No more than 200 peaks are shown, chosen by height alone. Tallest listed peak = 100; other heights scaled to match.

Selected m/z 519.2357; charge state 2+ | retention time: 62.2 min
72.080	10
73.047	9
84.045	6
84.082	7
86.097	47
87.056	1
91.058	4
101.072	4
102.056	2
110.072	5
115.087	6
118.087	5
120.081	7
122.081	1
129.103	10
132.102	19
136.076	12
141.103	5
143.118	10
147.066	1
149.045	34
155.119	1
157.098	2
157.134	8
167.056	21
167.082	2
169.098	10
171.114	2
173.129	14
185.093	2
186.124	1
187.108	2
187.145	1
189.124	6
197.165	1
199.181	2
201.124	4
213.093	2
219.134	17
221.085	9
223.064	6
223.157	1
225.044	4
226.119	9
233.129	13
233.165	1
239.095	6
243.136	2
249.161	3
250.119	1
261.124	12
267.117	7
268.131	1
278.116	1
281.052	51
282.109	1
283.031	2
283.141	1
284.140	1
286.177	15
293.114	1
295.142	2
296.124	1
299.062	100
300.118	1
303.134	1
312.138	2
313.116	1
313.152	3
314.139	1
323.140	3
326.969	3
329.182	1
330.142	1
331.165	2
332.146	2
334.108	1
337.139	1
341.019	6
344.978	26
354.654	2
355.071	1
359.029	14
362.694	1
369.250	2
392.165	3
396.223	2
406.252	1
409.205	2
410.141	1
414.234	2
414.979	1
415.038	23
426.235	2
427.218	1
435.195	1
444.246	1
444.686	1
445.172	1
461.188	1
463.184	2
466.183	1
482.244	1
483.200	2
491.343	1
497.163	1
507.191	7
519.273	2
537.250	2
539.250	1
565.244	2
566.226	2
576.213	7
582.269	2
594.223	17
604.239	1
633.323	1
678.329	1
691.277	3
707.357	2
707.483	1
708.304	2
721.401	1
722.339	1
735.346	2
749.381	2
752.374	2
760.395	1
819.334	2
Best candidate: PYMDSPQSI - confident
Molecular formula: C45H68N10O16S
Matched intensity: 25%
Cleavages seen: 7 of 8
Observed mass: 1036.457 Da
Residues the ladder does not order: P1-Y2
Interpreted peaks: 86.097 immonium L/I; 132.102 y1; 594.223 b5; 219.134 y2; 233.129 a2; 136.076 immonium Y; 261.124 b2; 576.213 b5-18; 507.191 b4; 84.045 immonium Q-17; 101.072 immonium Q; 201.124 y2-18; 392.165 b3; 313.152 internal SPQ; 691.277 b6; 566.226 a5; 295.142 internal SPQ-18; 426.235 y4-18; 819.334 b7; 334.108 internal MDS; 444.246 y4; 329.182 y3-18; 427.218 y4-17; 410.141 internal YMD; 282.109 internal DSP-18; 300.118 internal DSP

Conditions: The sample was taken from Homo sapiens. The sample: extract: MHC class I immunoprecipitated peptides. Undigested sample; no protease applied. Measurements were performed with orbitrap as the instrument.